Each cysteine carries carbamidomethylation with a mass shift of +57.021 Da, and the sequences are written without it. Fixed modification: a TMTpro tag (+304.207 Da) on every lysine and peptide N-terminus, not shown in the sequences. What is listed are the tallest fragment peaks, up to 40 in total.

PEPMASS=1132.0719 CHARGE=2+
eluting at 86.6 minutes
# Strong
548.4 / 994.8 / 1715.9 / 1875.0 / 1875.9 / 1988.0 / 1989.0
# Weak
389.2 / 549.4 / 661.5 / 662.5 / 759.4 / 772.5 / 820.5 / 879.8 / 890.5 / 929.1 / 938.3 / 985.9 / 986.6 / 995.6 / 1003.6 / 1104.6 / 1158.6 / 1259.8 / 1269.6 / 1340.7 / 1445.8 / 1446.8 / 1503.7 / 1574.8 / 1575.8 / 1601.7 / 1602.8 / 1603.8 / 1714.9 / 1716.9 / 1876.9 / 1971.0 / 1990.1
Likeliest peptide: SLGPLGGGSQTWEGSGVLPC (90%)
Mass error: +0.8 ppm; Share of listed intensity explained: 24%; Neutral mass: 2262.129 Da
Interpreted peaks: {"y3": 389.2, "b5": 772.5, "b10": 1158.6, "b11": 1259.8, "b12": 1445.8, "b13": 1574.8, "b17": 1875.0, "b18": 1988.0, "y9-18": 986.6, "b18-17": 1971.0, "b12 13C": 1446.8}

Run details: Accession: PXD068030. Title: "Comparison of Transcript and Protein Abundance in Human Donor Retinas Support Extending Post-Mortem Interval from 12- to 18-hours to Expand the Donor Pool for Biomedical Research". The sample was sourced from Homo sapiens. Experimental condition: material: retina (macular punch inferior to fovea); mixed in multiplex: post-mortem interval 12 h and 18 h, 7 donors; fraction: high pH fraction 27% acetonitrile. The digestion used trypsin. Mass spectrometer Orbitrap Eclipse, fragmentation CID. Expect fragment mass errors of up to 0.5 m/z.